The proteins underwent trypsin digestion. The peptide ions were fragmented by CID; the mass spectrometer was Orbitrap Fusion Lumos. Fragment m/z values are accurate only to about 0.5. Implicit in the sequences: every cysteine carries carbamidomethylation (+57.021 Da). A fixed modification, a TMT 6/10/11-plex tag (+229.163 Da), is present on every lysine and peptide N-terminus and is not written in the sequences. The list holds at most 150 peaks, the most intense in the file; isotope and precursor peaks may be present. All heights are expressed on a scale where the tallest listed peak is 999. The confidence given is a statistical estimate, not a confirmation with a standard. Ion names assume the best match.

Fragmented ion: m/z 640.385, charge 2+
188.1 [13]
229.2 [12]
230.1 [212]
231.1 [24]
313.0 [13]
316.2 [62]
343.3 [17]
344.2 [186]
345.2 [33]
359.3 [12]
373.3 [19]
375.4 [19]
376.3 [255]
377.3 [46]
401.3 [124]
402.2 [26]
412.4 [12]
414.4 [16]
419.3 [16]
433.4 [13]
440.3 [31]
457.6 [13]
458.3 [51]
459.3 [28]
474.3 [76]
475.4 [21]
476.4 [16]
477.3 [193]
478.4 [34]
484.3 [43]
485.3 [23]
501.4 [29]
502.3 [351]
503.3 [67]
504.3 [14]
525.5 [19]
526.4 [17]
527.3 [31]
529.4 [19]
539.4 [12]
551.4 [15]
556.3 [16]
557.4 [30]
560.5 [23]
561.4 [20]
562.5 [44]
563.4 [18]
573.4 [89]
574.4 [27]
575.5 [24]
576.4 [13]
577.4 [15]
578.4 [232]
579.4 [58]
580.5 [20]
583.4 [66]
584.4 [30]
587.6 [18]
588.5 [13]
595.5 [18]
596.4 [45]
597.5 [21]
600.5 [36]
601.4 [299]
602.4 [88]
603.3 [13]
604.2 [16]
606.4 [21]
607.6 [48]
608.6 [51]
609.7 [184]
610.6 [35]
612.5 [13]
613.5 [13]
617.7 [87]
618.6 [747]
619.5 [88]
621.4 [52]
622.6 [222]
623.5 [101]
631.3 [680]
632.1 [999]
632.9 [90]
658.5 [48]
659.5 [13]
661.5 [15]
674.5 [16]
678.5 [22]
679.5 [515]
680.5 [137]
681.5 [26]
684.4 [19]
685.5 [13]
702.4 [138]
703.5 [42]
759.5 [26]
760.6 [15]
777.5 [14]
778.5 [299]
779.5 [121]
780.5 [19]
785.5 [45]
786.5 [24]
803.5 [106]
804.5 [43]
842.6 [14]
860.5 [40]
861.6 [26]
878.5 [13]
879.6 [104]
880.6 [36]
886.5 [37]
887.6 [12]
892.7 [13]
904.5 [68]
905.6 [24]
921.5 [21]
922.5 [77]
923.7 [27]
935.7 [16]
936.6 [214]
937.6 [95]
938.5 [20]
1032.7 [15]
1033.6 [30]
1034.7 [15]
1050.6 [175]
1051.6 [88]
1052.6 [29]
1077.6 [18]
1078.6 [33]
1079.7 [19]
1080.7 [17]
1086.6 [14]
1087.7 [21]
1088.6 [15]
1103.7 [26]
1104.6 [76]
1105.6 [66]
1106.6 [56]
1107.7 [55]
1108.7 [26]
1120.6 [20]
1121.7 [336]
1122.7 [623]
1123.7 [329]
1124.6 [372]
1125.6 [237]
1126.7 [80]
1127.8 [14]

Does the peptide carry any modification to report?
The answer is no.

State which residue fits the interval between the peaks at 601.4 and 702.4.
They sit 101.0 apart, and that matches threonine (T) (residue mass 101.0).

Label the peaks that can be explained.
{"376.3": "y1", "477.3": "y2", "578.4": "y3", "679.5": "y4", "778.5": "y5", "879.6": "y6", "936.6": "y7", "344.2": "b1", "401.3": "b2", "502.3": "b3", "601.4": "b4", "702.4": "b5", "803.5": "b6", "904.5": "b7", "560.5": "y3-H2O", "484.3": "b3-H2O", "583.4": "b4-H2O", "785.5": "b6-H2O", "886.5": "b7-H2O", "316.2": "a1", "474.3": "a3", "573.4": "a4", "631.3": "parent-H2O^2", "377.3": "y1+i", "402.2": "b2+i", "478.4": "y2+i", "503.3": "b3+i", "579.4": "y3+i", "602.4": "b4+i", "680.5": "y4+i", "703.5": "b5+i", "779.5": "y5+i", "804.5": "b6+i", "880.6": "y6+i", "905.6": "b7+i", "937.6": "y7+i"}

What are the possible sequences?
NGTVTTTK
Probability correct: 0.99

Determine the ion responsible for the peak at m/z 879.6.
The peak at m/z 879.6 is y6: the last 6 residues (TVTTTK), charge 1+.

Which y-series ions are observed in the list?
y1, y2, y3, y4, y5, y6 and y7.